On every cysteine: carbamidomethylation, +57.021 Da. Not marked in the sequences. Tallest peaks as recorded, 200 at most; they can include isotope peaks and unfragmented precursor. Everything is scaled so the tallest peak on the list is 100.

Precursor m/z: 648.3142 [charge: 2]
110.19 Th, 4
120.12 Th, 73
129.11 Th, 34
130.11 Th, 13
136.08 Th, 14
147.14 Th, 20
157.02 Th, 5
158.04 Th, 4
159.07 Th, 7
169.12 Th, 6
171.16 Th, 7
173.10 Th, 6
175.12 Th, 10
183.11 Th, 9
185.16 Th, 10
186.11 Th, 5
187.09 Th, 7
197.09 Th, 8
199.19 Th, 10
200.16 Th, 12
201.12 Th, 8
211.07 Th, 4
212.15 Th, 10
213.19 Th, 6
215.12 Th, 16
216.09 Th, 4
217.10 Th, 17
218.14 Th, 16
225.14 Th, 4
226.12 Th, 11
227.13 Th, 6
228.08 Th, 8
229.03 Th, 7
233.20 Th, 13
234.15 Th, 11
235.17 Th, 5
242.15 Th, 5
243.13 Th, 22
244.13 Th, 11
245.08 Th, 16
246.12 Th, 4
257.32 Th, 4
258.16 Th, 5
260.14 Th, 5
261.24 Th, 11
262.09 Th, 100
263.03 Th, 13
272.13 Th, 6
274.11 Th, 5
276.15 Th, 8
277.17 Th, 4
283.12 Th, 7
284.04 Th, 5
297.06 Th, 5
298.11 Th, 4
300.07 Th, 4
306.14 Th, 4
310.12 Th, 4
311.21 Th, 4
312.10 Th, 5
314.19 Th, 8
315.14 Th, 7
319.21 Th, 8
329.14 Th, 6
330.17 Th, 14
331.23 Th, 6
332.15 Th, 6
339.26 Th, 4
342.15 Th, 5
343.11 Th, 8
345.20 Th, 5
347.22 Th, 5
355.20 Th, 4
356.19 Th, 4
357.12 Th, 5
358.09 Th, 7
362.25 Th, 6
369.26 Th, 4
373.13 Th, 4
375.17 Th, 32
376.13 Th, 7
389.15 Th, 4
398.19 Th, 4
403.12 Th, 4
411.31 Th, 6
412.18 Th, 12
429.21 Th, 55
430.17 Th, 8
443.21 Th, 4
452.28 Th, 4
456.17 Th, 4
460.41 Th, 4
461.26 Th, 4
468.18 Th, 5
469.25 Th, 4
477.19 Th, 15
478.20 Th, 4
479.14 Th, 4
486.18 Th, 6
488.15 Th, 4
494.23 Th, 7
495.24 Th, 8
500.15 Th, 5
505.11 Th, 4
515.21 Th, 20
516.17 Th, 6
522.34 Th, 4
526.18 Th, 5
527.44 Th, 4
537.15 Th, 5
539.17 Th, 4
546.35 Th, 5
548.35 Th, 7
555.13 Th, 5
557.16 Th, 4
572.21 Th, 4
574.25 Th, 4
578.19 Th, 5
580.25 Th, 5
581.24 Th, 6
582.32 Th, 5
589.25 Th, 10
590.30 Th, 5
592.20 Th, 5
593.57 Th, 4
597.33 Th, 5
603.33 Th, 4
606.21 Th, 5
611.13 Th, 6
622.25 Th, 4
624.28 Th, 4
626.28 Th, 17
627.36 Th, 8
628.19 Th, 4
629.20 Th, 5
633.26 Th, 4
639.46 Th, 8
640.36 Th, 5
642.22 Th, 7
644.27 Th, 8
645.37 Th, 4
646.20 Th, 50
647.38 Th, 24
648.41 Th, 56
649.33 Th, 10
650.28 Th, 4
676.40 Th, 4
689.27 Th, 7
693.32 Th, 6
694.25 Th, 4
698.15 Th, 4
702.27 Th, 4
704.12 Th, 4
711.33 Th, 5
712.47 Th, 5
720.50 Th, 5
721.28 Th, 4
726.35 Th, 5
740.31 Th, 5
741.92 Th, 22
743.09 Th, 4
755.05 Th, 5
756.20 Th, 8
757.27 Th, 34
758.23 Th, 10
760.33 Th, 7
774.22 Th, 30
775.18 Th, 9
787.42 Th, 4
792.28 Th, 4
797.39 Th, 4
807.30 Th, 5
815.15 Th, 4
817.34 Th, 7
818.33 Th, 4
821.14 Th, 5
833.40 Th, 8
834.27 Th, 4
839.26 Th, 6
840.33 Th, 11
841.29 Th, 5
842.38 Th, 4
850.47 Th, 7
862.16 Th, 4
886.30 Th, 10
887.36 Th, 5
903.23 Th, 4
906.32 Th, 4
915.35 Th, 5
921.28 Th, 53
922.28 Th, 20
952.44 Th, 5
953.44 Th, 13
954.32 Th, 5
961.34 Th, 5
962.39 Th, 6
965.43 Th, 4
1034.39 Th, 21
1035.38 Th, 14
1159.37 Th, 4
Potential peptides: {"FNLFQGCPNAK": "99%"}
Chemical formula: C58H86N16O16S
Calculated monoisotopic mass: 1294.6128 Da
Precursor error: +0.8 ppm
Share of listed intensity explained: 33%
Ions assigned:
| m/z | ion |
|---|---|
| 129.11 | y1-H2O |
| 147.14 | y1 |
| 200.16 | y2-H2O |
| 245.08 | b2-NH3 |
| 262.09 | b2 |
| 347.22 | a3 |
| 357.12 | b3-H2O |
| 375.17 | b3 |
| 376.13 | b3 M+1 |
| 412.18 | y4-NH3 |
| 429.21 | y4 |
| 430.17 | y4 M+1 |
| 522.34 | b4 |
| 589.25 | y5 |
| 590.30 | y5 M+1 |
| 639.46 | prec-H2O^2 |
| 646.20 | y6 |
| 647.38 | y6 M+1 |
| 757.27 | y7-NH3 |
| 758.23 | y7-NH3 M+1 |
| 774.22 | y7 |
| 775.18 | y7 M+1 |
| 921.28 | y8 |
| 922.28 | y8 M+1 |
| 1034.39 | y9 |
| 1035.38 | y9 M+1 |

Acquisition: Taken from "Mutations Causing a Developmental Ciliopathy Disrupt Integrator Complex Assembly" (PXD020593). Species in the dataset: Drosophila melanogaster and Homo sapiens. Recorded for this sample: strain: S2. Digest: trypsin. MS used: Orbitrap Fusion. Expect fragment mass errors of up to 0.5 m/z.